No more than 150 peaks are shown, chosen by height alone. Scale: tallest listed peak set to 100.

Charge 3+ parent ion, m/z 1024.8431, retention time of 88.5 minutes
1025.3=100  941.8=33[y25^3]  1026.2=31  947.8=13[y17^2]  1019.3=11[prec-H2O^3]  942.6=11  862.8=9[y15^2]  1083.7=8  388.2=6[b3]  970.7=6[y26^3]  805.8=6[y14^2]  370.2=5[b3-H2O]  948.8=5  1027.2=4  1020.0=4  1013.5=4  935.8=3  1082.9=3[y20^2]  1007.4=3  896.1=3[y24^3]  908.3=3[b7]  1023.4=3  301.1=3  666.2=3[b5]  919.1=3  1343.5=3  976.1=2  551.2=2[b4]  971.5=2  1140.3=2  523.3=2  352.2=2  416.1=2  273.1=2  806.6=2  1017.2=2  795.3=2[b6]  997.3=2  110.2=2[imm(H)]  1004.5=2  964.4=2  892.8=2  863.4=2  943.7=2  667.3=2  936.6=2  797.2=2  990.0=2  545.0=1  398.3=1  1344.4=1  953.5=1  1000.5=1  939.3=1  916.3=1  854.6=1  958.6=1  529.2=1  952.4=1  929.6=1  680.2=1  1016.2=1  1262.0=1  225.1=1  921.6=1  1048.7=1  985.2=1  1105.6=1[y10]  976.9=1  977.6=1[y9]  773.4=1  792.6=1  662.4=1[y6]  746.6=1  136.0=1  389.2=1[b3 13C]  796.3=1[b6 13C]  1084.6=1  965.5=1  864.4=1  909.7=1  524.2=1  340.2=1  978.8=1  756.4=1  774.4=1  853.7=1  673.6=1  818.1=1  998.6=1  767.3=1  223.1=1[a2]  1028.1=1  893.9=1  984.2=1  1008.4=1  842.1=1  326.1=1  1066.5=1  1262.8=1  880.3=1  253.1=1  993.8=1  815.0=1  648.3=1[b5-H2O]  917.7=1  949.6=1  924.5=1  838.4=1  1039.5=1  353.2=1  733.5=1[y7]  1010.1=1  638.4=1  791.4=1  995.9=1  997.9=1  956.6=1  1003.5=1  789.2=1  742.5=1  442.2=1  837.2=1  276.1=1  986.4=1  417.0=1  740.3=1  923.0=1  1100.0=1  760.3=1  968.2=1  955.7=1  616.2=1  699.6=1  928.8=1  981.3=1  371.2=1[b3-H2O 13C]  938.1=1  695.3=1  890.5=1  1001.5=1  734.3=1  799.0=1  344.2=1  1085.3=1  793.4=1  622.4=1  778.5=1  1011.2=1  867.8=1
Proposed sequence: YSHYDELDGVGINPNRHQLMAGLGLRF (99%)
Chemical formula: C136H206N40O40S; Monoisotopic mass: 3071.5036 Da; Precursor mass error: +1.3 ppm; Intensity explained: 28%; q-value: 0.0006; Neutral mass: 3071.507 Da

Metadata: The study covers Rhizobium sp. Leaf68 and Sphingomonas sp. Leaf257. Proteins were proteolysed with trypsin. Instrument and fragmentation method: Orbitrap Fusion, HCD. The fragment scans are low resolution (about ±0.5 m/z).